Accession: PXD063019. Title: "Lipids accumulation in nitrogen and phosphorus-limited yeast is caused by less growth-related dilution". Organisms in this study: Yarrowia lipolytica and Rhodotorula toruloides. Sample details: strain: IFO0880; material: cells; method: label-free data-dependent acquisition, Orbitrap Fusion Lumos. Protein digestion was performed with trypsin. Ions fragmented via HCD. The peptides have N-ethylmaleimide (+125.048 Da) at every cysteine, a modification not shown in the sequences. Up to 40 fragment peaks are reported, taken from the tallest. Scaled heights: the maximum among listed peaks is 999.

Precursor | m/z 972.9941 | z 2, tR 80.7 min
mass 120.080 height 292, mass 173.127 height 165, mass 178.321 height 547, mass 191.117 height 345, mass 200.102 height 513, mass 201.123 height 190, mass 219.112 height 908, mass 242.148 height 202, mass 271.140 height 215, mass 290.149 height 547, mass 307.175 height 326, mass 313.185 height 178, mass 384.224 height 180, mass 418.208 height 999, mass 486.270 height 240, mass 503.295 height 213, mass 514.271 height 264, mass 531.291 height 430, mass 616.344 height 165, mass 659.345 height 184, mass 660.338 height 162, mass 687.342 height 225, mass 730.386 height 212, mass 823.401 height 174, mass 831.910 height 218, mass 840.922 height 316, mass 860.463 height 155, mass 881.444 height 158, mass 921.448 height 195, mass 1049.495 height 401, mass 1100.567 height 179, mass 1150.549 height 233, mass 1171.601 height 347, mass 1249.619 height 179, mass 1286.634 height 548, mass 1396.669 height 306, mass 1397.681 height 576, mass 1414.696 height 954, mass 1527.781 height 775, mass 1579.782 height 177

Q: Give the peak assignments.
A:
616.344: y5
730.386: y6
486.270: y8++
1100.567: y9
1171.601: y10
1286.634: y11
1414.696: y12
1527.781: y13
219.112: b2
290.149: b3
418.208: b4
531.291: b5
659.345: b6
1579.782: b14
840.922: b15++
1396.669: y12-H2O
1397.681: y12-NH3
514.271: b5-NH3
831.910: b15-H2O++
881.444: b16-H2O++
191.117: a2
503.295: a5
173.127: TV-CO internal
200.102: AQ internal
201.123: TV internal
242.148: QI internal
271.140: AAQ internal
313.185: AQI internal
384.224: AAQI internal
120.080: imm F

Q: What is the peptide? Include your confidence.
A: FAAQIQDAEQLNHITVF
Confidence: firm, 99%
Not ruled out: none close

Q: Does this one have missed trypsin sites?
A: None were missed.

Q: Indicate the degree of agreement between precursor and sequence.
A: From the calculated m/z, 972.9943, an error of -0.2 ppm follows.